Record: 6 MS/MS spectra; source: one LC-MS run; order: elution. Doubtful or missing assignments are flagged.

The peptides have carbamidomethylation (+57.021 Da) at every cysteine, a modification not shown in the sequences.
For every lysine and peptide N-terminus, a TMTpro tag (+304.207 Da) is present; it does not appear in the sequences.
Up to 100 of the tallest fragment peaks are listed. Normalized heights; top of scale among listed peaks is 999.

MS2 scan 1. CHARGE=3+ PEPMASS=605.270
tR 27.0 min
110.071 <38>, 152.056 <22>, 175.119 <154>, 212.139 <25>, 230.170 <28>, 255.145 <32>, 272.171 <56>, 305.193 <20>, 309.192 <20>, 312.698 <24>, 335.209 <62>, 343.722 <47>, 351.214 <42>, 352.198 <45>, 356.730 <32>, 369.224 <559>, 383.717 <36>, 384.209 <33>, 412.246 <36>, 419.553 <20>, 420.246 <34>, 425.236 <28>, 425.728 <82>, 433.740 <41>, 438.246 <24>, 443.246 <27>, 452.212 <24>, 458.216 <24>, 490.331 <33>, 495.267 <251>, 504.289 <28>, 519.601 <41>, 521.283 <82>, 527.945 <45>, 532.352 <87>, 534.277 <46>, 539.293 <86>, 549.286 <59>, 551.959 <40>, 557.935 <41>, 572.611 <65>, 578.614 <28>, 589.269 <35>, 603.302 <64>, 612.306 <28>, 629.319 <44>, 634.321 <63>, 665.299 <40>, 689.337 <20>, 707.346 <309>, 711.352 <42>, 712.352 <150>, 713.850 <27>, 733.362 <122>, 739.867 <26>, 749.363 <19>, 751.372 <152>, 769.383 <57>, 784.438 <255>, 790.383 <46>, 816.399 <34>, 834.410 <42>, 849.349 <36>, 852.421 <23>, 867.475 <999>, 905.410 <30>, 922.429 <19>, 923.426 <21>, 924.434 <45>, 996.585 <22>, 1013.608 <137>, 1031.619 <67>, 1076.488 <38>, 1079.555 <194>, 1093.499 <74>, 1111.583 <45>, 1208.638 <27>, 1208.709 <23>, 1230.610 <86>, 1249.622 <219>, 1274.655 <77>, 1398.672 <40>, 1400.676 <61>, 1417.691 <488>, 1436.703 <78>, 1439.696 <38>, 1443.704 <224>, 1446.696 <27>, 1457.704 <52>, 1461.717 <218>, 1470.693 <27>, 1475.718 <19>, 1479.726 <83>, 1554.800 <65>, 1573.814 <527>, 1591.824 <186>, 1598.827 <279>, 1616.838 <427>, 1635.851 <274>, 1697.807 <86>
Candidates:
* ARHDT[+79.9663]PDTS[+79.9663]PPR [95%]
Matched intensity: 31%
From protein: BUD13 homolog (Bud13, Q8R149)
Measured neutral mass: 1812.788 Da
Residues the ladder does not order: A1-R2, P6-D7, T8-S9
Marked peaks:
110.071	imm H
175.119	y1
255.145	y2-NH3
272.171	y2
335.209	b3^2+
351.214	y3-H2O
352.198	y3-NH3
369.224	y3
383.717	b4-H2O^2+
384.209	b4-NH3^2+
438.246	y4-H3PO4
532.352	b2
539.293	y5-H3PO4
572.611	parent-H3PO4^3+
589.269	b7^2+
751.372	y7-H3PO4
784.438	b4
849.349	y7
867.475	b5-H3PO4
1079.555	b7-H3PO4

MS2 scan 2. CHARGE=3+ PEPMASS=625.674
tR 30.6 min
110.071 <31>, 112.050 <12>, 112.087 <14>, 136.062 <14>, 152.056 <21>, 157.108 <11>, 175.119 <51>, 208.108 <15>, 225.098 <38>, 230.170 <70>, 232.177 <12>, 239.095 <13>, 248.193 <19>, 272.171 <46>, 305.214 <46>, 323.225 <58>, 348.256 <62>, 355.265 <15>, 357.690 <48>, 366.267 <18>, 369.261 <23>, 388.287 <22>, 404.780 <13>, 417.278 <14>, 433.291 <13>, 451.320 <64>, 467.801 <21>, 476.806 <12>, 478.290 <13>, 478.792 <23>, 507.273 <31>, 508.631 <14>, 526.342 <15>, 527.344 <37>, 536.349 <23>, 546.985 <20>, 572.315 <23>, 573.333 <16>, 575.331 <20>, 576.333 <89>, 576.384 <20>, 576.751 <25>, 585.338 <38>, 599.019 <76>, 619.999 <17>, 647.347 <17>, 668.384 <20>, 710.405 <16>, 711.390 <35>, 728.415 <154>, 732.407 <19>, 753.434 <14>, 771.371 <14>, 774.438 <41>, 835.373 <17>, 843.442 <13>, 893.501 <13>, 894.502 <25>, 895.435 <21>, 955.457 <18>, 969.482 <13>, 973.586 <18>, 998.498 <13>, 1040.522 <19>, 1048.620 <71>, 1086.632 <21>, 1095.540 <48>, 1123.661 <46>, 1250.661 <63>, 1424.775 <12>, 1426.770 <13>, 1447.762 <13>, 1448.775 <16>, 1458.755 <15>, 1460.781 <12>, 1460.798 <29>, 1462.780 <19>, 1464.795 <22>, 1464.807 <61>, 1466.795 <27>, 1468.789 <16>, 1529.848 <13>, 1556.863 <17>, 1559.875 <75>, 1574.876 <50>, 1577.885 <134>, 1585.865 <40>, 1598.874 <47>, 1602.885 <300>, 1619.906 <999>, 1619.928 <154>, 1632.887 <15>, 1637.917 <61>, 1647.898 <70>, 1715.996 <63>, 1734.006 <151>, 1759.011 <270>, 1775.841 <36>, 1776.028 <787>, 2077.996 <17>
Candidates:
* KAGS[+79.9663]DAAASRPR [90%]
Matched intensity: 9%
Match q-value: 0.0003
From protein: Large ribosomal subunit protein eL6 (Rpl6, P47911)
Measured neutral mass: 1874.000 Da
Residues the ladder does not order: A6-R10
Marked peaks:
112.087	imm R-NH3
157.108	y1-H2O
175.119	y1
272.171	y2
305.214	tag ion
369.261	b1^2+
404.780	b2^2+
433.291	b3^2+
467.801	b4-H3PO4^2+
619.999	parent-NH3^3+
710.405	y7-H2O
711.390	y7-NH3
728.415	y7
753.434	b10-H3PO4^2+
843.442	y8
969.482	y10-H3PO4
1040.522	y11-H3PO4

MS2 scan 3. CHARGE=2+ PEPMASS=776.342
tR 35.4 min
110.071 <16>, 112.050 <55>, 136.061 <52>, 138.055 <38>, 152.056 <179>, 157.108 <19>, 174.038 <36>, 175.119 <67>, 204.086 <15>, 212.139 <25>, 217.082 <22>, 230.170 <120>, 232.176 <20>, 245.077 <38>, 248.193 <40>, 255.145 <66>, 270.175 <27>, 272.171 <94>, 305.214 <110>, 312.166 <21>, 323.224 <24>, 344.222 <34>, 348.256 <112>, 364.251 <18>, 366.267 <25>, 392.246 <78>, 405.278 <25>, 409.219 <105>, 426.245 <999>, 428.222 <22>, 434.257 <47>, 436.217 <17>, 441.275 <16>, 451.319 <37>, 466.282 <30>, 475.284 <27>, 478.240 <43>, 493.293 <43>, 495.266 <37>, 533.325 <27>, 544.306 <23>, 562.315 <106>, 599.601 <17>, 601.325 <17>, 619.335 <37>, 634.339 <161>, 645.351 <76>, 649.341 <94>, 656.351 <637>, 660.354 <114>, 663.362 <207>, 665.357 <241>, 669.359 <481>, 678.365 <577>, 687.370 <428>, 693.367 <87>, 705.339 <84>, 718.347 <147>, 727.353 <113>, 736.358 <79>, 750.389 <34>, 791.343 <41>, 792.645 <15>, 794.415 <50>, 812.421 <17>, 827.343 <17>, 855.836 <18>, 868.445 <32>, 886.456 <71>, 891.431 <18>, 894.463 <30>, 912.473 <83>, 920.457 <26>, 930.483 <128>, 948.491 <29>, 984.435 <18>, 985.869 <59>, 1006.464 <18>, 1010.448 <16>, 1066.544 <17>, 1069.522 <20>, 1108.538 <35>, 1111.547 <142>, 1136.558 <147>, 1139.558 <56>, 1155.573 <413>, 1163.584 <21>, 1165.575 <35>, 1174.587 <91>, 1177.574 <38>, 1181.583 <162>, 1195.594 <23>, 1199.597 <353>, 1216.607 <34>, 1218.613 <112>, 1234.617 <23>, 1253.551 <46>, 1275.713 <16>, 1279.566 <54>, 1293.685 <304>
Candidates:
* STS[+79.9663]TPTS[+79.9663]PGPR [90%]
Matched intensity: 24%
From protein: Ataxin-2-like protein (Atxn2l, Q7TQH0)
Measured neutral mass: 1550.669 Da
Residues the ladder does not order: S3-T4, P5-S7, P8-G9
Marked peaks:
157.108	y1-H2O
175.119	y1
255.145	y2-NH3
272.171	y2
305.214	tag ion
312.166	y3-NH3
364.251	a1
392.246	b1
409.219	y4-NH3
426.245	y4
475.284	b2-H2O
493.293	b2
495.266	y5-H3PO4
562.315	b3-H3PO4
663.362	b4-H3PO4
693.367	y7-H3PO4
727.353	parent-H3PO4^2+
791.343	y7
794.415	y8-H3PO4

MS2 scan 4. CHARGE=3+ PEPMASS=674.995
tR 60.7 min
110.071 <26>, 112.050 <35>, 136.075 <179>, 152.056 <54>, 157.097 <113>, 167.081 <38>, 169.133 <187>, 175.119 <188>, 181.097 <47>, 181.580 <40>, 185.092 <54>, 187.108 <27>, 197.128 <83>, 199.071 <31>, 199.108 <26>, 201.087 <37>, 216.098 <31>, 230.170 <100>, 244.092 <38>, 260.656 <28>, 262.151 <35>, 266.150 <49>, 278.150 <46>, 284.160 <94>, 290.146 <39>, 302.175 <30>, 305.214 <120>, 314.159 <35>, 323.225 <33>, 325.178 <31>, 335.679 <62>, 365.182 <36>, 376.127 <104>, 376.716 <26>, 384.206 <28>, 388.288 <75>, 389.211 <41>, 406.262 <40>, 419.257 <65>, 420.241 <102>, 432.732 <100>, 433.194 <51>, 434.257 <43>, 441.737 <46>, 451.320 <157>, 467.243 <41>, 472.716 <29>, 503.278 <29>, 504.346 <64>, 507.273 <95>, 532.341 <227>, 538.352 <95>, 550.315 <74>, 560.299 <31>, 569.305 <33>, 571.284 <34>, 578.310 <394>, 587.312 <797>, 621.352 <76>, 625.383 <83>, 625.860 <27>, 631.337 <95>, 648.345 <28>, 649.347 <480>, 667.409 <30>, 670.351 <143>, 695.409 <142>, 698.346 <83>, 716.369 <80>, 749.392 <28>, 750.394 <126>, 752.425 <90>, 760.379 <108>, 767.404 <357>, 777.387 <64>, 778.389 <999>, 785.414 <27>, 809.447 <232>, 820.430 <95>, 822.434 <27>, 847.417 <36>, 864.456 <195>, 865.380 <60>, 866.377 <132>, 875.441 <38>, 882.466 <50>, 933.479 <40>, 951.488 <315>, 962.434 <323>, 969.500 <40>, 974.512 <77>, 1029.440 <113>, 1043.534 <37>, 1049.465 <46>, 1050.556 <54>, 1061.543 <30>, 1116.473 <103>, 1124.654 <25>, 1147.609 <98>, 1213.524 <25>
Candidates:
* DSAAEPVSPPT[+79.9663]PTVDR [99%]
Matched intensity: 67%
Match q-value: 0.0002
From protein: RE1-silencing transcription factor (Rest, Q8VIG1)
Measured neutral mass: 2021.963 Da
Residues the ladder does not order: P10-T11, P12-T13
Marked peaks:
157.097	int. SP-CO
167.081	int. SP-H2O
169.133	int. PV-CO
175.119	y1
181.097	int. PT-H2O
185.092	int. SP
187.108	int. VS
197.128	int. PV
199.108	int. PT
201.087	int. AE
266.150	int. PVS-H2O
284.160	int. PVS
290.146	y2
305.214	tag ion
335.679	y6-H3PO4^2+
376.127	int. PPT[+79.9663]
384.206	y7-H3PO4^2+
389.211	y3
420.241	b1
432.732	y8-H3PO4^2+
433.194	y7^2+
472.716	y8-H2O^2+
507.273	b2
550.315	a3
560.299	b3-H2O
569.305	y5-H2O
578.310	b3
587.312	y5
621.352	a4
631.337	b4-H2O
649.347	b4
670.351	y6-H3PO4
750.394	a5
760.379	b5-H2O
767.404	y7-H3PO4
778.389	b5
864.456	y8-H3PO4
865.380	y7
875.441	b6
951.488	y9-H3PO4
962.434	y8
974.512	b7
1043.534	b8-H2O
1049.465	y9
1050.556	y10-H3PO4
1061.543	b8
1147.609	y11-H3PO4

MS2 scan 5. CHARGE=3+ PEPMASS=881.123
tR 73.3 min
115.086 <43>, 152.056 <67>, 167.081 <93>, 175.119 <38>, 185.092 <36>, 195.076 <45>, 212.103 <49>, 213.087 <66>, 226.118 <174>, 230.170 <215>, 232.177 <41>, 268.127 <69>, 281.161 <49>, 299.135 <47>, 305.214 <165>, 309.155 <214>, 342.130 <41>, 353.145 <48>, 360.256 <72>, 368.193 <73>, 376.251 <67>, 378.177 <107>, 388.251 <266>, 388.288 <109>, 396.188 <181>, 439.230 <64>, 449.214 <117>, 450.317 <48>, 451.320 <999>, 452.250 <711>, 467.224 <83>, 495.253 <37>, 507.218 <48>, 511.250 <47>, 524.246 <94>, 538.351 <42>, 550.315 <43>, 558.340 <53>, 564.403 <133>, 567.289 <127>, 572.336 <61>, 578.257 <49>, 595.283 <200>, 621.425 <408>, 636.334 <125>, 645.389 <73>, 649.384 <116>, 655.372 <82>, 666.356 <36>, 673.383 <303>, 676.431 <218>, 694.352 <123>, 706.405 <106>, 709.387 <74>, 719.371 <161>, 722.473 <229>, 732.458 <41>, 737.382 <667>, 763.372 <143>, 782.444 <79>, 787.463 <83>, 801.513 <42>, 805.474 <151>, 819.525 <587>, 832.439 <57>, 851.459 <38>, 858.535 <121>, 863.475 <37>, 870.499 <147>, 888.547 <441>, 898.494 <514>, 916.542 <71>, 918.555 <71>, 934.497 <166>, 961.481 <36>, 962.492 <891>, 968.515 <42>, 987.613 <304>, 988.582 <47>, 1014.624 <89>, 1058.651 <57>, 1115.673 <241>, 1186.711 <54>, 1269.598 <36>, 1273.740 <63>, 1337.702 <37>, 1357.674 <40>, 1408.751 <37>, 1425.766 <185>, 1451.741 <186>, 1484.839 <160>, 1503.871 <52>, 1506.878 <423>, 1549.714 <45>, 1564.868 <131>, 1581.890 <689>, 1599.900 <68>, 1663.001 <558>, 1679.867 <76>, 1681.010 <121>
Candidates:
* M[+15.9949]PSTPQPPNSAGAVS[+79.9663]PTGIK [99%]
Matched intensity: 61%
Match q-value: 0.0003
From protein: Transcription factor SOX-6 (Sox6, P40645)
Measured neutral mass: 2640.347 Da
Residues the ladder does not order: P2-S3, P5-Q6, P7-S10, A11-S15
Marked peaks:
167.081	int. PS-H2O
185.092	int. PS
212.103	int. PN
226.118	int. PQ
299.135	int. PNS
305.214	tag ion
309.155	int. PPN
396.188	int. PPNS
451.320	y1
452.250	b1
467.224	int. PPNSA
511.250	int. PSTPQ
524.246	int. PPNSAG
558.340	y9-H3PO4^2+
564.403	y2
572.336	b3-CH4SO
621.425	y3
636.334	b3
673.383	b4-CH4SO
709.387	a4
719.371	b4-H2O
722.473	y4
737.382	b4
801.513	y5-H2O
819.525	y5
888.547	y6-H3PO4
898.494	b6-CH4SO
934.497	a6
962.492	b6
968.515	y6-H2O
987.613	y7-H3PO4
1058.651	y8-H3PO4
1115.673	y9-H3PO4
1186.711	y10-H3PO4
1273.740	y11-H3PO4
1357.674	b10
1484.839	y13-H3PO4
1581.890	y14-H3PO4
1679.867	y14

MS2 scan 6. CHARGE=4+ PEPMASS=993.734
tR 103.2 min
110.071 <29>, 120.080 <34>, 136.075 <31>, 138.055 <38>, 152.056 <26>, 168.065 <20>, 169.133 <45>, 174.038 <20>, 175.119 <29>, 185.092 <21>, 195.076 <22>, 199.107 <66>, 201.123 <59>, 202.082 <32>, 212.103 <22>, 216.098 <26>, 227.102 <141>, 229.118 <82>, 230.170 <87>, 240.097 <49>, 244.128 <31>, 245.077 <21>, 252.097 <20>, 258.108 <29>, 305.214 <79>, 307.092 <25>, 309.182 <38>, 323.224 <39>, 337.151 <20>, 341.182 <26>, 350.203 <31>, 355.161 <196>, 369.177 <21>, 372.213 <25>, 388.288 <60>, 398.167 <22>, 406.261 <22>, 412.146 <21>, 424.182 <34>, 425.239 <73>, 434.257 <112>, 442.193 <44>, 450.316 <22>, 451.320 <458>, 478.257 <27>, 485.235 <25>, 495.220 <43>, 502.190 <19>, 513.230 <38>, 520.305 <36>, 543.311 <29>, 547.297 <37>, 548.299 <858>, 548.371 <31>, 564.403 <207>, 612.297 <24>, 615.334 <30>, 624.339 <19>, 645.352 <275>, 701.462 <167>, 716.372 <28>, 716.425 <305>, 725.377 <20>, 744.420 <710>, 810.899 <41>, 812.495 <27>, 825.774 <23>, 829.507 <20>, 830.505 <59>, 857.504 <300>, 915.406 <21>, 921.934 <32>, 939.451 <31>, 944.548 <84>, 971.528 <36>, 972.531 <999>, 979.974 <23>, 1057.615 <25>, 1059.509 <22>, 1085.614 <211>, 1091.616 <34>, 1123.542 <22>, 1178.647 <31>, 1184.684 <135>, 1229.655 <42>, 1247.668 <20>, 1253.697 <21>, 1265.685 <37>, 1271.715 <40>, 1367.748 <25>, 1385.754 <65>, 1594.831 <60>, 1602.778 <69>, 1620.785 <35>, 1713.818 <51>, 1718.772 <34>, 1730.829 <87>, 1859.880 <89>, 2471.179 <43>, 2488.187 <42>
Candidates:
* ENPVLDIVSNPEQSAVEQGDSNS[+79.9663]SFNEHLK [70%]
* ENPVLDIVSNPEQSAVEQGDS[+79.9663]NSSFNEHLK [25%]
Measured neutral mass: 3970.907 Da
Marked peaks for the first candidate:
110.071	imm H
120.080	imm F
199.107	int. PE-CO
201.123	int. LD-CO
202.082	int. SN
212.103	int. NP
216.098	int. QS
227.102	int. PE
229.118	int. LD
240.097	int. EQ-H2O
258.108	int. EQ
305.214	tag ion
337.151	int. PEQ-H2O
355.161	int. PEQ
406.261	a1
425.239	int. PVLD
434.257	b1
442.193	int. PEQS
451.320	y1
513.230	int. PEQSA
520.305	a2
548.299	b2
564.403	y2
612.297	int. PEQSAV
624.339	y8-H3PO4^2+
645.352	b3
701.462	y3
716.425	a4
744.420	b4
810.899	y12-H3PO4^2+
812.495	y4-H2O
829.507	a5
830.505	y4
857.504	b5
915.406	y13-NH3^2+
939.451	y14-H3PO4^2+
944.548	y5
972.531	b6
1057.615	a7
1085.614	b7
1091.616	y6
1178.647	y7
1184.684	b8
1247.668	y8-H3PO4
1253.697	b9-H2O
1271.715	b9
1367.748	b10-H2O
1385.754	b10
1594.831	b12-NH3
1620.785	y12-H3PO4
1718.772	y12

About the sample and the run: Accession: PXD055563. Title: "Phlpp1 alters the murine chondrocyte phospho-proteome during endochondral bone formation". The biological source of the sample is Mus musculus. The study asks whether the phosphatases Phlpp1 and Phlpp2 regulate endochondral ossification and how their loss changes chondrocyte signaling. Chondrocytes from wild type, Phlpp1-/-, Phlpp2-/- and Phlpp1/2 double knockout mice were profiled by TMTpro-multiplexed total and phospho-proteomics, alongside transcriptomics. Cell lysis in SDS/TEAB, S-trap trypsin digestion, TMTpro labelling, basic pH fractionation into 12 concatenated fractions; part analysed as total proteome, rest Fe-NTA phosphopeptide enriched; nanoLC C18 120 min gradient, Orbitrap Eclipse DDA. Conditions of this sample: material: chondrocytes; extract: phosphopeptide enriched (Fe-NTA); fraction: 03. The proteins had been digested by trypsin.